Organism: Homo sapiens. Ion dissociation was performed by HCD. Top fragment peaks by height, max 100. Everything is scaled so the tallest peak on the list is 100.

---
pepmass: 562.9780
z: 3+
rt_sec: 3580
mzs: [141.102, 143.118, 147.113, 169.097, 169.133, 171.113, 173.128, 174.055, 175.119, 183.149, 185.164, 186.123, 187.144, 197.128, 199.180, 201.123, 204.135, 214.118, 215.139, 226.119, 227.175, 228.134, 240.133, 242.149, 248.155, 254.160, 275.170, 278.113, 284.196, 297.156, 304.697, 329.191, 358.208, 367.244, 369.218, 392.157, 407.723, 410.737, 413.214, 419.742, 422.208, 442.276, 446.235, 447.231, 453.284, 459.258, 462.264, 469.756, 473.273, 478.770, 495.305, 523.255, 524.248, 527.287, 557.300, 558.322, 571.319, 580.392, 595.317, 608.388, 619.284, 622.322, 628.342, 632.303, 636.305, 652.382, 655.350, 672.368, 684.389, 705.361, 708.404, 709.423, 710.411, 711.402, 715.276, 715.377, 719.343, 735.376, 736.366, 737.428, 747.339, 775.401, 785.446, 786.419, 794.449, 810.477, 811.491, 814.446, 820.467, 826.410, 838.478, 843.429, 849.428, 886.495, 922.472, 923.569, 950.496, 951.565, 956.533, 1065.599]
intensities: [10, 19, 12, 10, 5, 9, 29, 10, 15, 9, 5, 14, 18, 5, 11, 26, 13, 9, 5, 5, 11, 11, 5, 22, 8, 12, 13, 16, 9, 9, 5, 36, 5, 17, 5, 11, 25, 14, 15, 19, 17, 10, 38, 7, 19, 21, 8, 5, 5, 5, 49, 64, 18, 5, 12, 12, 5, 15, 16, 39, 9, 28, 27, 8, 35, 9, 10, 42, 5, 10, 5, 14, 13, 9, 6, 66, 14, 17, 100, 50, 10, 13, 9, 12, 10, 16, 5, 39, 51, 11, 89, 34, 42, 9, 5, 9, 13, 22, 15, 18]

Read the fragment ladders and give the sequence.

For the precursor at m/z 562.9780 in charge state 3+, the neutral mass is 1685.912 Da.

y ladder, starting at 19.018 for water plus a proton, read from the C-terminus:
y1 147.113: +128.095 = K
y2 204.135: +57.022 = G
y3 275.170: +71.035 = A
y4 422.208: +147.038 = M(+15.99)
y5 523.255: +101.047 = T
y6 622.322: +99.067 = V
y7 736.366: +114.044 = N
y9 950.496: +214.130 = a gap that could be L/I + T
Taking the last y ion from MH+ leaves 736.42 = residues left unassigned

b ions in order from the N-terminus, measured from a proton (1.007):
b2 254.160: +253.153 = a gap that could be P + R
b3 367.244: +113.084 = L/I
b4 495.305: +128.061 = Q
b5 608.388: +113.083 = L/I
b6 737.428: +129.040 = E
b7 838.478: +101.050 = T
b8 951.565: +113.087 = L/I
b9 1065.599: +114.034 = N

From these steps alone: <253.153>LQLETLNVTM[+15.9949]AGK. Any L could be I.

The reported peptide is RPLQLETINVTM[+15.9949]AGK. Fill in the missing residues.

RP weighs 253.154, for the gap of 253.153.
Peptide mass: 1685.913 Da (calculated).

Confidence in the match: 0.99
Assignments: y7 (736.366), b7 (838.478), y5 (523.255), b7-H2O (820.467), b6 (737.428), b4 (495.305), y7-CH4SO (672.368), b5 (608.388), y6 (622.322), b8 (951.565), y5-CH4SO (459.258), b7^2+ (419.742), b9 (1065.599), b3 (367.244), y4 (422.208), a7 (810.477), b3-H2O^2+ (175.119), a5 (580.392), y2-H2O (186.123), y7-NH3 (719.343), b7-H2O^2+ (410.737), y9 (950.496), y3 (275.170), y2 (204.135), y1 (147.113), parent-NH3^3+ (557.300), b2 (254.160), y6-CH4SO (558.322), a8 (923.569), y8-CH4SO (785.446), y9-CH4SO (886.495), b4^2+ (248.155), y4-CH4SO (358.208), b5^2+ (304.697), b6^2+ (369.218)